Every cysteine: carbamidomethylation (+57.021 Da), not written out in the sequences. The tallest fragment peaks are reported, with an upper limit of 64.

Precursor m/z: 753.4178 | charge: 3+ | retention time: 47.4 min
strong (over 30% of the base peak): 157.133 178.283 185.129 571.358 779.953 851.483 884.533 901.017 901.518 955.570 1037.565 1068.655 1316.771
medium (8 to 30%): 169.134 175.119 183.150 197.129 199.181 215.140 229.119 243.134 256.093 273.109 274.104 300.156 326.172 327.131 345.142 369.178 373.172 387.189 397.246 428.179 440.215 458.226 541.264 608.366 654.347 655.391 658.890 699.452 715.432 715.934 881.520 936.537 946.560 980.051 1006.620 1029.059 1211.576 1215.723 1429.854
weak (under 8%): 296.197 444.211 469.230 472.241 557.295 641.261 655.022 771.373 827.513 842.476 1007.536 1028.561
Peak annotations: y1 (175.119); y5 (571.358); y6 (699.452); y7 (827.513); y8 (884.533); y9 (955.570); y10 (1068.655); y11 (1215.723); y11^2 (608.366); y12 (1316.771); y12^2 (658.890); y13 (1429.854); y13^2 (715.432); y14^2 (779.953); y18^2 (980.051); y19^2 (1037.565); b2 (185.129); b3 (300.156); b5 (472.241); y19-H2O^2 (1028.561); y19-NH3^2 (1029.059); a2 (157.133); int. PV-CO (169.134); int. PV (197.129); int. LT (215.140); int. ID (229.119); int. EL (243.134); int. PVV (296.197); int. DTAV (387.189); int. PVVT (397.246); y13^2 13C (715.934)
Shortlist:
#1 AIDTAVEELTFIAGQKPVVTR (99%)
Mods: none
Molecular formula: C101H168N26O32
Monoisotopic mass: 2257.2318 Da
Mass error: -0.1 ppm
Share of listed intensity explained: 57%
Bonds covered: 14 of 20
Measured neutral mass: 2257.232 Da
Order taken from the database: A1-I2, T4-A5, V6-E7, P17-T20

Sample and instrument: Protein cleavage by trypsin. Data were collected on Orbitrap Fusion Lumos.